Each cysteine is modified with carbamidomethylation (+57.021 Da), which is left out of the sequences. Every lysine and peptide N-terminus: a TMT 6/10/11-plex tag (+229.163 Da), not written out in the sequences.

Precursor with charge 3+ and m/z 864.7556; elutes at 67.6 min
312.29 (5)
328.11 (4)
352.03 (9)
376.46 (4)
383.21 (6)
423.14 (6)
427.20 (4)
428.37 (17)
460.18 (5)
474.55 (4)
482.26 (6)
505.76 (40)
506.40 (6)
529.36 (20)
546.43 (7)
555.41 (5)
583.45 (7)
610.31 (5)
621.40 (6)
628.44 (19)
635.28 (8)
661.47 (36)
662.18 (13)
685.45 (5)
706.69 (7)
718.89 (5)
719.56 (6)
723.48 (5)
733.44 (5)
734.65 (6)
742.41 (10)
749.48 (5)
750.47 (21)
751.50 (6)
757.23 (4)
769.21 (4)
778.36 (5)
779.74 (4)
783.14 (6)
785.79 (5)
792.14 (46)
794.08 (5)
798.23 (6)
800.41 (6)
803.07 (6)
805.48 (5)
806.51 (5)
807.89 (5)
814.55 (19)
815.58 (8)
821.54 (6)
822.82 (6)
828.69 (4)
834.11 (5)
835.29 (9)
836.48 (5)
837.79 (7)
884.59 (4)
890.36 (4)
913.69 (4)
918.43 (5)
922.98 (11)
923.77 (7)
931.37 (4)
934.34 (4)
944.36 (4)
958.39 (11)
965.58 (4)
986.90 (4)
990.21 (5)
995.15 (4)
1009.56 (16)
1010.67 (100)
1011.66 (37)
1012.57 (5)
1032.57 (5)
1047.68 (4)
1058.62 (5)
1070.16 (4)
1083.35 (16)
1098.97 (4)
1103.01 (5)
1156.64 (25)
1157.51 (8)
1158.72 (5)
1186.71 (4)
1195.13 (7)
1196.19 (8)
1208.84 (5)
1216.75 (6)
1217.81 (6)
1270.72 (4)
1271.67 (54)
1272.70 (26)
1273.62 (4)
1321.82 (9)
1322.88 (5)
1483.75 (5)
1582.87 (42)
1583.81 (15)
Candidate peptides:
1. EFDEVCFDPDVPVGEVTGPVR | high
Elemental formula: C112[13C]4H175N26[15N]O38S
Calculated mass: 2591.2417 Da
Intensity explained: 59%
Bonds covered: 12 of 20
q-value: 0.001
Protein: Peptidyl-prolyl cis-trans isomerase (PECAL_5P08790, A0A8J2SWH3)
Taxon: Pelagomonas calceolata
Precursor neutral mass: 2591.245 Da
Stretches of unproven order: E1-F2, V5-C6, P9-D10, P12-V13, G14-E15, G18-R21
Fragment annotation: {"y10+": 1010.67, "b8+": 1271.67, "b11++": 792.14, "b11+": 1582.87, "y10++": 505.76, "y10+ 13C": 1011.66, "y13++": 661.47, "b8+ 13C": 1272.70, "b7+": 1156.64, "b4+": 750.47, "y5+": 529.36, "y6+": 628.44, "y8+": 814.55, "y4+": 428.37, "b6+": 1009.56, "b17++": 1083.35, "b10++": 742.41, "y13+": 1321.82, "b7+ 13C": 1157.51, "y8+ 13C": 815.58, "b4+ 13C": 751.50, "b3+": 621.40, "b2+": 506.40, "b16++": 1032.57, "y11++": 555.41, "y13+ 13C": 1322.88, "b10+": 1483.75}

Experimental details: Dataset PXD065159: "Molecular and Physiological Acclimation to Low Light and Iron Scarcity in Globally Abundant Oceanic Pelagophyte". Source species: Pelagomonas calceolata. Sample conditions: strain: CCMP1756; material: cells; medium: Aquil synthetic seawater; mixed conditions: iron replete, deplete and resupply at high and low light, day and night, plus pooled reference; fraction: 10. Enzyme: trypsin. Spectra were recorded on LTQ Orbitrap Velos using CID fragmentation. MS2 resolution: low (0.5 m/z tolerance).